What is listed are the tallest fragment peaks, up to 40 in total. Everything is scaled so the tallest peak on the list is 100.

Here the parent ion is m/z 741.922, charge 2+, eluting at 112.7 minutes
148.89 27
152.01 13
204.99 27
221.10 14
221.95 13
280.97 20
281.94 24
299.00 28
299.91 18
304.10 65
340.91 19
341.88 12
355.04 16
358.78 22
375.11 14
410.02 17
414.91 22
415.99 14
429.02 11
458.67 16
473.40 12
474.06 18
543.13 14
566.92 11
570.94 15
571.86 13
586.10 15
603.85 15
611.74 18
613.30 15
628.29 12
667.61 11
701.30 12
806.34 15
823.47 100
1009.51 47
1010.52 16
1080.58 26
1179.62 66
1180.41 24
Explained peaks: 613.30 (y5); 823.47 (y7 +PI); 1009.51 (y9 +SV); 1080.58 (y10 +A); 1179.62 (y11 +V); 204.99 (b2 +M[Oxidation]G); 304.10 (b3 +V); 474.06 (b5 +VA); 543.13 (b6-H2O); 375.11 (a4); 1010.52 (y9 isotope)
Match: M[Oxidation]GVVASVPIPEVIR
Chance of being right: 90%
Molecular formula: C66H115N17O19S; Bond coverage: 6 of 13; Taxon: Cupriavidus necator; Residues the ladder does not order: M1-G2, S6-V7, P8-I9, P10-R14

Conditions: The specimen is from Cupriavidus necator H16. Recorded for this sample: strain: H16 (ATCC 17699); material: cell pellet; medium: defined minimal medium DSM 55 modified. Proteins were digested with trypsin. Analysis was carried out on Orbitrap Fusion Lumos. Fragment masses are of low resolution, good to about 0.5 m/z.